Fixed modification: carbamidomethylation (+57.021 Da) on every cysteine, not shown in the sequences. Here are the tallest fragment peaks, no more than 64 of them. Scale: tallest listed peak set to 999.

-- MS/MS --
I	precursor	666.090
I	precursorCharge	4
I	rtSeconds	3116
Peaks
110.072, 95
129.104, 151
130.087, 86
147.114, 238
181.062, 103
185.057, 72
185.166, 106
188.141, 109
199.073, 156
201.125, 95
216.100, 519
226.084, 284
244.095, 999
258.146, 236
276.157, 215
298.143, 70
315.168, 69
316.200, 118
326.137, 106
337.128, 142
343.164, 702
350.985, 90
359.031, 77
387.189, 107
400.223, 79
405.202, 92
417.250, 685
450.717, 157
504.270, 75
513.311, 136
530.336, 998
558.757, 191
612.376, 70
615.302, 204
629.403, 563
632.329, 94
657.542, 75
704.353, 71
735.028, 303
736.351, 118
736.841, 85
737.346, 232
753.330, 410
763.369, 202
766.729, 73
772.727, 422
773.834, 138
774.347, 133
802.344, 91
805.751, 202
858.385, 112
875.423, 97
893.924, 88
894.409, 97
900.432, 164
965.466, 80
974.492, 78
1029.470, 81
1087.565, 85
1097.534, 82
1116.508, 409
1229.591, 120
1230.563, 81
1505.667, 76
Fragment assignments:
ion	m/z
y1	147.114
y2	276.157
y3	405.202
y4	504.270
y5	632.329
y6	763.369
y7	900.432
y7++	450.717
y8	1029.470
y9	1116.508
y9++	558.757
y10	1229.591
y10++	615.302
y1-H2O	129.104
y1-NH3	130.087
y2-H2O	258.146
y3-H2O	387.189
imm(H)	110.072
Top candidate: LTQKITTMQKCVISEHMQVEEK, fairly high
Mods: only the fixed ones; Chemical formula: C112H193N31O37S3; Calculated mass: 2660.3336 Da; Cleavages seen: 10 of 21; Protein: Gasdermin-E (GSDME, O60443); Position in protein: 158-179; Order taken from the database: L1-V12

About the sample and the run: The sample was taken from Homo sapiens. MS2 fragmentation method: HCD.